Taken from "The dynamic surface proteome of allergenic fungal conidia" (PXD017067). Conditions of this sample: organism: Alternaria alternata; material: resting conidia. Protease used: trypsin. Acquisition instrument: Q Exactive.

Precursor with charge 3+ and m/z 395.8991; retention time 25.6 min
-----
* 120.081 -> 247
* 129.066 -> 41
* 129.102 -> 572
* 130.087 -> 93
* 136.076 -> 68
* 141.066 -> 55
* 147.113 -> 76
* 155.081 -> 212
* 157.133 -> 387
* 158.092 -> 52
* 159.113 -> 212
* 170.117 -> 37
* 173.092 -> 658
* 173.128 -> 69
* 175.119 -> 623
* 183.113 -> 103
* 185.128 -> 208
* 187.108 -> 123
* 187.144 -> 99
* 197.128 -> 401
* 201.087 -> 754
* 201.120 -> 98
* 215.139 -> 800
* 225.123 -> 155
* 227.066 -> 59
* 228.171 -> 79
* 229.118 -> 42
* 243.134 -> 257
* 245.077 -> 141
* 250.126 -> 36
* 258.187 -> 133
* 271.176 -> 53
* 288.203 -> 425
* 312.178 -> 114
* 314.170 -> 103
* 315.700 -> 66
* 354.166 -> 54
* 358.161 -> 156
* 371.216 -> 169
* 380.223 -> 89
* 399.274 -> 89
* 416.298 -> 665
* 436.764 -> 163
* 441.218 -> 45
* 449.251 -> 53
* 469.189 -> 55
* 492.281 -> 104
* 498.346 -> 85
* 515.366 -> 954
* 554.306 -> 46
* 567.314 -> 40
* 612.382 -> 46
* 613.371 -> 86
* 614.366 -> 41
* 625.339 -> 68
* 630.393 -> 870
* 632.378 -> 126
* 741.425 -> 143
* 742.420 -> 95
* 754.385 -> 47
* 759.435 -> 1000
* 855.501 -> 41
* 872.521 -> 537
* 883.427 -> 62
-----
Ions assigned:
mz,ion
759.435,y6+
515.366,y4+
630.393,y5+
215.139,EL-CO internal
201.087,AE internal
416.298,y3+
173.092,AE-CO internal
175.119,y1+
872.521,y7+
288.203,y2+
157.133,a2+
243.134,EL internal
185.128,b2+
371.216,y6-H2O++
436.764,y7++
358.161,LED internal
225.123,EL-H2O internal
741.425,y6-H2O+
245.077,ED internal
258.187,y4++
492.281,y8-H2O++
314.170,b3+
399.274,y3-NH3+
380.223,y6++
613.371,y5-NH3+
228.171,VK internal
315.700,y5++
227.066,ED-H2O internal
271.176,y2-NH3+
158.092,y1-NH3+
612.382,y5-H2O+
855.501,y7-NH3+
Ranked matches:
1. IAELEDVKIR	99%
Modified residues: none
Molecular formula: C52H92N14O17
Explained intensity: 74%
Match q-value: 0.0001
Measured neutral mass: 1184.675 Da
Termini: one end was not made by the enzyme
Order not fixed by the main ion series: I1-A2